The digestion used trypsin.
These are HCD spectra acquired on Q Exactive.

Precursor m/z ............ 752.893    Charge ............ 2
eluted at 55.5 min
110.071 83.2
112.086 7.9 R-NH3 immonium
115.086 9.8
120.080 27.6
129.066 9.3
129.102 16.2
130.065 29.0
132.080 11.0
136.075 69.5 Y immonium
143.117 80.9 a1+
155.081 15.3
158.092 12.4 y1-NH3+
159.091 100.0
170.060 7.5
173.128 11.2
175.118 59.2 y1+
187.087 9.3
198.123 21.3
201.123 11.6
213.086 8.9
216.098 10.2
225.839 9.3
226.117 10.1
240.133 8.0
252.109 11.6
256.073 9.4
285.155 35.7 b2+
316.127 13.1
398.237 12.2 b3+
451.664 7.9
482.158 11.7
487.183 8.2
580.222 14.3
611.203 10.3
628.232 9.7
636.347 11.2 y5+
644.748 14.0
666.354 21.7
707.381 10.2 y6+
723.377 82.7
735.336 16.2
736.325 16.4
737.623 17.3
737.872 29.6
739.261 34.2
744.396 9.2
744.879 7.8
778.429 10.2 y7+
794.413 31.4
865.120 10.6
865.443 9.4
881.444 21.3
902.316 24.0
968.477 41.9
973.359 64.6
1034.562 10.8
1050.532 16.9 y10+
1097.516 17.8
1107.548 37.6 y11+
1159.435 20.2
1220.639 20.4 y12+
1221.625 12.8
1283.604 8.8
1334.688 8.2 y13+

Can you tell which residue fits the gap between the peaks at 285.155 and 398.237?
The step is 113.082; leucine or isoleucine (L/I) has residue mass 113.084 and matches it.

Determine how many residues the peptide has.
Residue count: 14.

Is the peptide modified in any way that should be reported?
Yes, specifically carbamidomethylation on the N-terminus.

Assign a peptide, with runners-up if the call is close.
(+57.02)-INLGGSQAAGYLQR
Match confidence: 90%

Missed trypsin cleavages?
No.

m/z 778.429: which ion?
The peak at m/z 778.429 is assigned to y7+, which represents the last 7 residues (AAGYLQR), charge 1+.

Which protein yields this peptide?
Actin-related protein 5 (ACTR5, Q9H9F9), residues 211 to 224.

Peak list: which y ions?
y1, y5, y6, y7, y10, y11, y12 and y13.